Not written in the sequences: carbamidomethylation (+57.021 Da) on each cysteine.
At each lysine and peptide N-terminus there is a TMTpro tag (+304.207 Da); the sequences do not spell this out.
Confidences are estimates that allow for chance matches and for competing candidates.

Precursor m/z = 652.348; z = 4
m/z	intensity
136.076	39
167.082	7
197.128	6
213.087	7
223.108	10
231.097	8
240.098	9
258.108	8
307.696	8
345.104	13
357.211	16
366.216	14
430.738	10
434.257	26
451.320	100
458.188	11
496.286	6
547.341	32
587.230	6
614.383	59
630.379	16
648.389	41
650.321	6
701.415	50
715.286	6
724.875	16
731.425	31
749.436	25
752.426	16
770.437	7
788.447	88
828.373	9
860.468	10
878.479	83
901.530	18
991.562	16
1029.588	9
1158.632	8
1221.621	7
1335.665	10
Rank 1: ELTTEIDN[+0.9840]NIEQISSYK - 0.80; ELTTEIDNN[+0.9840]IEQISSYK - 0.15
Positional isomers that this scan does not fully resolve.
Protein: Keratin, type I cytoskeletal 10 (KRT10, P13645) | Location: 346-362 | Observed mass: 2605.363 Da
Peak labels (best match):
451.320	y1
614.383	y2
307.696	y2^2
701.415	y3
788.447	y4
901.530	y5
1029.588	y6
1158.632	y7
434.257	b1
547.341	b2
648.389	b3
749.436	b4
878.479	b5
991.562	b6
1221.621	b8
1335.665	b9
770.437	y4-H2O
630.379	b3-H2O
731.425	b4-H2O
860.468	b5-H2O
213.087	TE-H2O internal
231.097	TE internal
240.098	EQ-H2O internal
258.108	EQ internal
345.104	DN[+0.9840]N internal
458.188	IDN[+0.9840]N internal
136.076	imm(Y)

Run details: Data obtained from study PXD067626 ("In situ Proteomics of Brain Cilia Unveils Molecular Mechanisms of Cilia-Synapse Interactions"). In terms of species, the sample is from Mus musculus. The sample: extract: streptavidin-enriched biotinylated proteins; fraction: fraction 3. Proteins were proteolysed with trypsin. Fragmented by HCD.